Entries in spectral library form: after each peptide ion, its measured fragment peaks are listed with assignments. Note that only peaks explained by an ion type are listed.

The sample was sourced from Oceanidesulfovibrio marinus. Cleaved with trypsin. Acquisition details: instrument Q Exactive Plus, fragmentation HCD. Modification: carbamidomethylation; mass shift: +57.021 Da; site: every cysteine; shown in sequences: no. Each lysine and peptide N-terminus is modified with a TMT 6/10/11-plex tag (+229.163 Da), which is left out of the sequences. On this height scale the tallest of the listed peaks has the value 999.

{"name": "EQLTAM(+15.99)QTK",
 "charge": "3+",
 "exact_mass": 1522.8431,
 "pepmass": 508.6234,
 "peaks": [[101.072,120,"imm. Q"],[102.056,113,"imm. E"],[230.171,933,"whole tag"],[294.191,129,"y3-H2O++"],[359.217,134,"b1"],[376.277,999,"y1"],[459.315,157,"y2-H2O"],[477.326,807,"y2"],[487.271,470,"b2"],[572.362,163,"a3"],[587.373,172,"y3-H2O"],[588.358,306,"y3-NH3"],[600.358,894,"b3"],[605.384,525,"y3"],[683.396,299,"b4-H2O"],[701.406,721,"b4"],[754.434,127,"b5-H2O"],[772.444,474,"b5"]]}
Certainty: high, 99%